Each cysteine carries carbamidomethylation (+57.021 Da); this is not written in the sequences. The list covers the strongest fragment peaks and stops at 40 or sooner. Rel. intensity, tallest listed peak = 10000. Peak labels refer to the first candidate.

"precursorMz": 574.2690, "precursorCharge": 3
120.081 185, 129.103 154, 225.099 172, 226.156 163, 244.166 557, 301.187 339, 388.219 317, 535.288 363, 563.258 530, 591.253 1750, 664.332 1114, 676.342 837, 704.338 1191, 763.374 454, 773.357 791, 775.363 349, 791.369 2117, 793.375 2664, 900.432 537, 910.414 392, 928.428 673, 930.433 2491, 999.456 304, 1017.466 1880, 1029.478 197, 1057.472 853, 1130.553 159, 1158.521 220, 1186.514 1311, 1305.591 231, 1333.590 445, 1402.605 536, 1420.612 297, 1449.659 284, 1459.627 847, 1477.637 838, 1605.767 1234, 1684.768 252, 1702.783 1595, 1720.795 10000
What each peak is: [(244.17, "y2 +PK"), (301.19, "y3 +G"), (388.22, "y4 +S"), (535.29, "y5 +F"), (664.33, "y6 +E"), (793.38, "y7 +E"), (930.43, "y8 +H"), (1017.47, "y9 +S"), (1130.55, "y10 +I"), (1449.66, "y13 +N(+0.98)GF"), (1605.77, "y14 +R"), (591.25, "b5"), (704.34, "b6 +I"), (791.37, "b7 +S"), (928.43, "b8 +H"), (1057.47, "b9 +E"), (1186.51, "b10 +E"), (1333.59, "b11 +F"), (1420.61, "b12 +S"), (1477.64, "b13 +G"), (129.10, "y1-H2O"), (226.16, "y2-H2O"), (775.36, "y7-H2O"), (999.46, "y9-H2O"), (773.36, "b7-H2O"), (910.41, "b8-H2O"), (1402.61, "b12-H2O"), (1459.63, "b13-H2O"), (563.26, "a5"), (676.34, "a6"), (763.37, "a7"), (900.43, "a8"), (1029.48, "a9"), (1158.52, "a10"), (1305.59, "a11"), (1720.80, "p"), (225.10, "internal-SH"), (120.08, "imm F")]
Interpretation: DRN(+0.98)GFISHEEFSGPK (fairly confident)
Explained intensity: 95%
Backbone bonds with an ion: 11 of 14
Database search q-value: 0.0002
Protein match: peptidylprolyl isomerase (LOC113506142, A0A7E5WX97)
Species: Trichoplusia ni
Observed mass: 1719.785 Da
Stretches of unproven order: N3-F5, P14-K15

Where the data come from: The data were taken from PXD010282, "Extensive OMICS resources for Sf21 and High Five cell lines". Species listed for the study: Spodoptera frugiperda and Trichoplusia ni. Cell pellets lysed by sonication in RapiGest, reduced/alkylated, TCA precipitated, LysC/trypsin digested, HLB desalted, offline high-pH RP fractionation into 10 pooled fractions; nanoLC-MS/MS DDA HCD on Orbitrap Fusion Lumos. The proteins underwent trypsin digestion. Where isotope peaks gave a fragment's charge, it was converted to its singly charged m/z.